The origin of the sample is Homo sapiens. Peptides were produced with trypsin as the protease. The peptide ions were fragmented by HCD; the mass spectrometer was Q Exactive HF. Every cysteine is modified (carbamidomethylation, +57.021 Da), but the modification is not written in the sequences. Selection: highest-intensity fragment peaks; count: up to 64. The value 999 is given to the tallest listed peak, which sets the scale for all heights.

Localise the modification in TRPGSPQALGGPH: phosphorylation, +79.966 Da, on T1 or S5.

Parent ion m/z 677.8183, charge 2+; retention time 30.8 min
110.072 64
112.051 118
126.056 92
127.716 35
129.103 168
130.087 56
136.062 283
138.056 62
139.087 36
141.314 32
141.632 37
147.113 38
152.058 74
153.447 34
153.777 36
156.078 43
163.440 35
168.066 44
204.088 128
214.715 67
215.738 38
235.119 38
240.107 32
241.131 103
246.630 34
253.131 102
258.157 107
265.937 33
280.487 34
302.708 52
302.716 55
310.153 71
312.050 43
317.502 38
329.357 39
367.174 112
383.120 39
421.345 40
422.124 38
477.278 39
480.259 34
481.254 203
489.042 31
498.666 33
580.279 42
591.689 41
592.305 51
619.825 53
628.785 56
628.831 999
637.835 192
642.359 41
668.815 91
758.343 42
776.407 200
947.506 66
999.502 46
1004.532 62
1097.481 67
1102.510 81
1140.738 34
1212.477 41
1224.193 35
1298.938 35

The modified residue is S5: TRPGS(+79.97)PQALGGPH. There is a fit between b2 at 258.157 and y11 at 1097.481 and S5, and none between b2 at 258.157 and y11 at 1097.481 and T1.

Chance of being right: 0.99
Ions assigned: Imm-H 110.07 | y1 156.08 | y2-H2O 235.12 | b2-NH3 241.13 | y2 253.13 | b2 258.16 | y3 310.15 | y4 367.17 | y5 480.26 | b5-H3PO4 481.25 | p-H3PO4++ 628.83 | p-H2O++ 668.82 | y8 776.41 | b10-H3PO4 947.51 | y11-H3PO4 999.50 | b11-H3PO4 1004.53 | y11 1097.48 | b11 1102.51